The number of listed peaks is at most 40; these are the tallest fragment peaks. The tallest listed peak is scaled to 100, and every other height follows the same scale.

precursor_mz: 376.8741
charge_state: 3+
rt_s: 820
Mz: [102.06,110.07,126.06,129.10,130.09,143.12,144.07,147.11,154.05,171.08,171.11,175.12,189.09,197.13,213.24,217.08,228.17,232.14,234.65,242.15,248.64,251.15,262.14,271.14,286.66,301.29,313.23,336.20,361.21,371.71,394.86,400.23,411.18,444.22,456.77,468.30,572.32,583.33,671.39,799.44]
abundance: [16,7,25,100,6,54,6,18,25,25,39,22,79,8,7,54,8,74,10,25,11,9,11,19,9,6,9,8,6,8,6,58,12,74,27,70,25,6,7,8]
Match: SELGAVKPDGR - high
Cleavages seen: 8 of 10
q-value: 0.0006
Observed mass: 1127.600 Da
Annotation: E immonium at 102.06; internal LG-CO at 143.12; internal LG at 171.11; y1 at 175.12; a2 at 189.09; b2 at 217.08; internal VK at 228.17; y2 at 232.14; internal LGA at 242.15; y5++ at 286.66; y6++ at 336.20; y7++ at 371.71; y8++ at 400.23; y4 at 444.22; y9++ at 456.77; y5 at 572.32; y6 at 671.39; y8 at 799.44

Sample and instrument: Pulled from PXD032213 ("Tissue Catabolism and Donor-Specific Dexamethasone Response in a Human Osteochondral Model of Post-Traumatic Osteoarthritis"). Sampled organism(s): Homo sapiens. The sample: material: explant culture medium; clinical group: normal (Collins grade 0-1); treatment: no treatment; time: pooled medium days 3-21; medium: low-glucose phenol red-free DMEM. The sample was digested using trypsin. Acquired on Q Exactive HF-X with HCD.